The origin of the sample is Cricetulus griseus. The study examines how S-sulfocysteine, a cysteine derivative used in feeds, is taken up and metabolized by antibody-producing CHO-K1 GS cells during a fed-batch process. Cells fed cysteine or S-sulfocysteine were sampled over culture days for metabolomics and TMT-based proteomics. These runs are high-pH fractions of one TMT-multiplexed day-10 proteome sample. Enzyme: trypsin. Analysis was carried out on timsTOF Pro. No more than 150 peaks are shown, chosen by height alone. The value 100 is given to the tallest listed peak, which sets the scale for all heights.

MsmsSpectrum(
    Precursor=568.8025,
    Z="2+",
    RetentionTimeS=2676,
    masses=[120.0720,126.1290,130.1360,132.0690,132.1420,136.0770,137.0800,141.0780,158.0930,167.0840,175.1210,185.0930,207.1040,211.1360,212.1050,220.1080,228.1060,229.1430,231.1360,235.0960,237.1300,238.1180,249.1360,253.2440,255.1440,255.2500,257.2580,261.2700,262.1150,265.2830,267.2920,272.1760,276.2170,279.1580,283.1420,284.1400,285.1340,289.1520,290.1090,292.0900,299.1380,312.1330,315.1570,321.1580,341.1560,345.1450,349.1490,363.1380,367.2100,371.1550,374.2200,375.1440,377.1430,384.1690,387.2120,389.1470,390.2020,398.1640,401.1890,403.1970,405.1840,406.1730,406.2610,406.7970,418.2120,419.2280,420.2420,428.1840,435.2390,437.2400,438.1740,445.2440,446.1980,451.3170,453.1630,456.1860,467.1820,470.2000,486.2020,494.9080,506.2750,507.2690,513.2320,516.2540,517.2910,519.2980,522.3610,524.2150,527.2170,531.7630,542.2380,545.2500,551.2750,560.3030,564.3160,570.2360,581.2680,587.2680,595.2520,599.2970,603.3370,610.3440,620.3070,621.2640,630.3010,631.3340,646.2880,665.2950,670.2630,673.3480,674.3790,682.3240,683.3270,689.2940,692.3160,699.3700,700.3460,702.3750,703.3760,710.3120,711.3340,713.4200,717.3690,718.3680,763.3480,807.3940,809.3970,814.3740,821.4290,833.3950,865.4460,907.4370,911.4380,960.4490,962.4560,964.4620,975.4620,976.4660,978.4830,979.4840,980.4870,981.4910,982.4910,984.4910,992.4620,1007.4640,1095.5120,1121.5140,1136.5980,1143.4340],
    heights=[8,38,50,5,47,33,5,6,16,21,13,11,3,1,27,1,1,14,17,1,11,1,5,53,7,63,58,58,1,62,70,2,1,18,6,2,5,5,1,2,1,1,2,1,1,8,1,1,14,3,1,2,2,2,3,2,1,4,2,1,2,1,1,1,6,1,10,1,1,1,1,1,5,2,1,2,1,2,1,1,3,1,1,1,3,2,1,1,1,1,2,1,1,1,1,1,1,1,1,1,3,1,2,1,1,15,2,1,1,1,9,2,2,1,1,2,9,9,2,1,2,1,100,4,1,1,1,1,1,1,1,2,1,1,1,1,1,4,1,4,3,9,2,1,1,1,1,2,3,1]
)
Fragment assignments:
175.1210 → y1 +R
272.1760 → y2 +P
435.2390 → y3 +Y
506.2750 → y4 +A
620.3070 → y5 +N
717.3690 → y6 +P
420.2420 → b1 +[TMTpro]-D
517.2910 → b2 +P
631.3340 → b3 +N
702.3750 → b4 +A
865.4460 → b5 +Y
158.0930 → y1-NH3
255.1440 → y2-NH3
418.2120 → y3-NH3
700.3460 → y6-NH3
603.3370 → a3
674.3790 → a4
560.3030 → prec-NH3++
1136.5980 → prec
283.1420 → int(PNA)
349.1490 → int(NAY)
136.0770 → immonium Y
126.1290 → reporter ion
130.1360 → reporter ion
132.1420 → reporter ion
137.0800 → immonium Y isotope
703.3760 → b4 isotope
718.3680 → y6 isotope
Potential peptides:
1) [TMTpro]-DPNAYPR	99%
Modifications: a TMTpro tag on the N-terminus
Calculated mass: 1135.5947 Da
Precursor error: -3.7 ppm
Share of listed intensity explained: 37%
Backbone bonds with an ion: 6 of 6